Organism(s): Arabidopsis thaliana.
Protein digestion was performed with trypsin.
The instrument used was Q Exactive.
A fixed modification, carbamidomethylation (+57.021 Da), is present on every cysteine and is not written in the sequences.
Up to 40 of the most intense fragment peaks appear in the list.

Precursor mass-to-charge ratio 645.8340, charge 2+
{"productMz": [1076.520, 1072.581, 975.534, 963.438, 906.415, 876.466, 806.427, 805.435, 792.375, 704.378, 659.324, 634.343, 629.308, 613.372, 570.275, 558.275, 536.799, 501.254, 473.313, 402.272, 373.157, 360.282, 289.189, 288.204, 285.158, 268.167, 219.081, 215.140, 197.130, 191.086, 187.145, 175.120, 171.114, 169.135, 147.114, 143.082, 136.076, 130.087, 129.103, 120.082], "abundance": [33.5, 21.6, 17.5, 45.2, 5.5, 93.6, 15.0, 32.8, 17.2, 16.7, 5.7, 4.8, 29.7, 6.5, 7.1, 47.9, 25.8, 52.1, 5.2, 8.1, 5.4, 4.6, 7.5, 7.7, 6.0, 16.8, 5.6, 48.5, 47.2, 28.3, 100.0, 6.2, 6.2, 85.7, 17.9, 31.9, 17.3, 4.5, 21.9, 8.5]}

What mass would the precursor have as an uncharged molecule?
First m/z − 1.00728, then × 2: 1289.653 Da.

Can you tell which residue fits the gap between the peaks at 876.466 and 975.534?
The observed gap, 99.068, agrees with the residue mass of valine (V), 99.068.

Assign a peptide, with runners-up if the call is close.
SMPVATACALAAK (very strong)

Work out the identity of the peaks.
- 147.114: y1
- 289.189: y3
- 402.272: y4
- 473.313: y5
- 704.378: y7
- 805.435: y8
- 876.466: y9
- 975.534: y10
- 1072.581: y11
- 536.799: y11 2+
- 219.081: b2
- 129.103: y1-H2O
- 130.087: y1-NH3
- 191.086: a2
- 268.167: int PVA

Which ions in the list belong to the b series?
b2.

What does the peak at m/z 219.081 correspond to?
m/z 219.081: b2, the first 2 residues (SM), charge 1+.

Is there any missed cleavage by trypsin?
It has none.